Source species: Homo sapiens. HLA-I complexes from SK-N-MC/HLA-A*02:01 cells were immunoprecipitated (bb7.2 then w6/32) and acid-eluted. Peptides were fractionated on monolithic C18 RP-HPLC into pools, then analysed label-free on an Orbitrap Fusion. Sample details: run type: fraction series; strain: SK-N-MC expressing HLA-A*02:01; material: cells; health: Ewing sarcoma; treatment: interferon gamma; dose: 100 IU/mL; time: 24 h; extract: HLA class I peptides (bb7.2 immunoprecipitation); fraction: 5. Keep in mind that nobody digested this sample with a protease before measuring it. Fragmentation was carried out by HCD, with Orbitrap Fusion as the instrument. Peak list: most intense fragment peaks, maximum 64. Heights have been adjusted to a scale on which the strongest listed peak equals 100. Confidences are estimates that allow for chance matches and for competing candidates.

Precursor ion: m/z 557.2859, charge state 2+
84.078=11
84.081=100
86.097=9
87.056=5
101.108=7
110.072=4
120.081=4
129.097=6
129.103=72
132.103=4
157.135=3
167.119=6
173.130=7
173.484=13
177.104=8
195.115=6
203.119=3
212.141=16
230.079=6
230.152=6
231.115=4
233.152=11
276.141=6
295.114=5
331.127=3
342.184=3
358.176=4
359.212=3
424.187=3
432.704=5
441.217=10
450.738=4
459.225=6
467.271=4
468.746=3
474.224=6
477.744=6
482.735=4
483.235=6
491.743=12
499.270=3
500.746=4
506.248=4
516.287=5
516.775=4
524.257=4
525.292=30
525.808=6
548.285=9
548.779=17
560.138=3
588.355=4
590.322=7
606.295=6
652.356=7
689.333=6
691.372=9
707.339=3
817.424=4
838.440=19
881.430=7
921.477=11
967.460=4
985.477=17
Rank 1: KM(ox)FTKNDTL
Confidence: 99%
Next best: -
Theoretical neutral mass: 1112.5536 Da
Mass error: +3.3 ppm
Intensity explained: 61%
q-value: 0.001
Species: Homo sapiens
Measured neutral mass: 1112.557 Da
Order taken from the database: N6-D7
Fragment annotation: 84.08 is imm(K-NH3); 525.29 is prec-CH4SO++; 838.44 is y7; 985.48 is y8; 548.78 is prec-NH3++; 212.14 is b2-CH4SO; 491.74 is b8++; 233.15 is y2; 921.48 is y8-CH4SO; 441.22 is b7++; 86.10 is imm(L/I); 691.37 is y6; 548.29 is prec-H2O++; 881.43 is b7; 590.32 is y5; 101.11 is a1; 652.36 is b5; 276.14 is b2; 459.23 is TKND internal; 432.70 is b7-NH3++; 87.06 is imm(N); 967.46 is y8-H2O; 120.08 is imm(F); 482.74 is b8-H2O++; 132.10 is y1; 506.25 is b4-H2O; 817.42 is b7-CH4SO; 588.36 is b5-CH4SO; 358.18 is KND internal; 524.26 is b4; 359.21 is b3-CH4SO; 331.13 is NDT internal